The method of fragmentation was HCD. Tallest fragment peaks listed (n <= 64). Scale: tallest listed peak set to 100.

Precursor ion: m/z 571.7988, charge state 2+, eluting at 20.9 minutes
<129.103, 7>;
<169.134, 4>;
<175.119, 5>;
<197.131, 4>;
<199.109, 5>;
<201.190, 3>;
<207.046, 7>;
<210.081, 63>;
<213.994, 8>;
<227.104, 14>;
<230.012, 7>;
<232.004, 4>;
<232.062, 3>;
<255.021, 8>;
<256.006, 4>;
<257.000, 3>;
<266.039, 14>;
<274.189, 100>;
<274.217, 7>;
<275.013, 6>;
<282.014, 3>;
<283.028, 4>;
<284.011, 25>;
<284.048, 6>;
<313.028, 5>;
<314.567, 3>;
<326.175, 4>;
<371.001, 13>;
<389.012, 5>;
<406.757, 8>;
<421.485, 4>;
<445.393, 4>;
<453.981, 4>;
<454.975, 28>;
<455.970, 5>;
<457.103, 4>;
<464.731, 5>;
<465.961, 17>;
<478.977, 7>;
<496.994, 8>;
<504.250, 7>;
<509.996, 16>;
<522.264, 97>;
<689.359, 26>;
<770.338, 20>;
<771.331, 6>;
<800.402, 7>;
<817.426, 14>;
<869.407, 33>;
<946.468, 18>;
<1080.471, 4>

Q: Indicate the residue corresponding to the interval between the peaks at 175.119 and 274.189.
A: The observed gap, 99.070, agrees with the residue mass of valine (V), 99.068.

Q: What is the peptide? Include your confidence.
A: VPEQGKDDVR [high]

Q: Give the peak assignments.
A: 175.119 = y1, 274.189 = y2, 504.250 = y4, 689.359 = y6, 817.426 = y7, 946.468 = y8, 522.264 = y9++, 197.131 = b2, 326.175 = b3, 869.407 = b8, 800.402 = y7-NH3, 464.731 = y8-H2O++, 169.134 = a2, 199.109 = int(PE-CO), 227.104 = int(PE)

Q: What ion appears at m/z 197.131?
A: The peak at m/z 197.131 is b2: the first 2 residues (VP), charge 1+.